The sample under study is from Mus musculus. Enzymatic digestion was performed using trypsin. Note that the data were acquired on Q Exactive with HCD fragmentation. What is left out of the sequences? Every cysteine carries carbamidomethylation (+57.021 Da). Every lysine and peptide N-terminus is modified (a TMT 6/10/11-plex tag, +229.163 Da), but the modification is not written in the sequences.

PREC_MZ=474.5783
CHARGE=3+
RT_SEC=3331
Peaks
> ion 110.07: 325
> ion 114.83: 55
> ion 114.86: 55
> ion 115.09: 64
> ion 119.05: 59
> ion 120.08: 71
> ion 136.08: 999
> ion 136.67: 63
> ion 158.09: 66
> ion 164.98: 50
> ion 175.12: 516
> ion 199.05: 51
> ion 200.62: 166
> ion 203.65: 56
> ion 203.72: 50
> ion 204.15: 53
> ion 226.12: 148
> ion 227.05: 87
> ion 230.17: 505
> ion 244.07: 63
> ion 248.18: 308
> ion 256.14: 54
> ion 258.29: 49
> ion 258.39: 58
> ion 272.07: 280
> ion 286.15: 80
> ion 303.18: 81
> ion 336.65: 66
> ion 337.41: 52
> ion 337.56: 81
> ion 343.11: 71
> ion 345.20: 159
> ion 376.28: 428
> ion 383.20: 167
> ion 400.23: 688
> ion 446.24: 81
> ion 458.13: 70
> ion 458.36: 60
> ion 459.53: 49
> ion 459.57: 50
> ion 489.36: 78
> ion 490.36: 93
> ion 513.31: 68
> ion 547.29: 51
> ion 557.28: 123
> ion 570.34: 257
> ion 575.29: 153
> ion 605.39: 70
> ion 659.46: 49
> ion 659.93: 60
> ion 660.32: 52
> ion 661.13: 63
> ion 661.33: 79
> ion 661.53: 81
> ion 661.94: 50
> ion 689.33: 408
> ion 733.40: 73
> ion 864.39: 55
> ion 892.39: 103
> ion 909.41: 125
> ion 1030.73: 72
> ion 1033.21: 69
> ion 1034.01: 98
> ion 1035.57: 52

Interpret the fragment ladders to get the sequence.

Precursor m/z 474.5783, charge 3+, neutral mass 1420.713 Da.

y ladder, starting at 19.018 for water plus a proton, read from the C-terminus:
y1 175.12: +156.10 = R
y2 303.18: +128.06 = Q
y3 400.23: +97.05 = P
y4 513.31: +113.08 = L/I
y5 570.34: +57.03 = G
y6 733.40: +163.06 = Y
Gap from the last y ion to MH+: 688.32 = a gap, left open

For the b series, read from the N-terminus and start from a proton (1.007):
b1 345.20: +344.19 = D with the terminal +229.16
b3 575.29: +230.09 = a gap consistent with E + T, or M + V
b4 689.33: +114.04 = N
b6 909.41: +220.08 = a gap consistent with G + Y

Result: D[230.09]NYGLPQR, incomplete where a mass is shown. Read L as L or I.

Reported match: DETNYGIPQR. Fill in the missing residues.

230.09: ET, 230.090 by calculation
The whole peptide comes to 1420.715 Da, against 1420.713 measured.

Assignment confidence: 0.98
Fragment annotation:
136.08  imm. Y
158.09  y1-NH3
175.12  y1
200.62  y3^2
226.12  int PQ
230.17  tag ion
286.15  y2-NH3
303.18  y2
345.20  b1
383.20  y3-NH3
400.23  y3
446.24  a2
513.31  y4
547.29  a3
557.28  b3-H2O
570.34  y5
575.29  b3
661.33  a4
689.33  b4
733.40  y6
892.39  b6-NH3
909.41  b6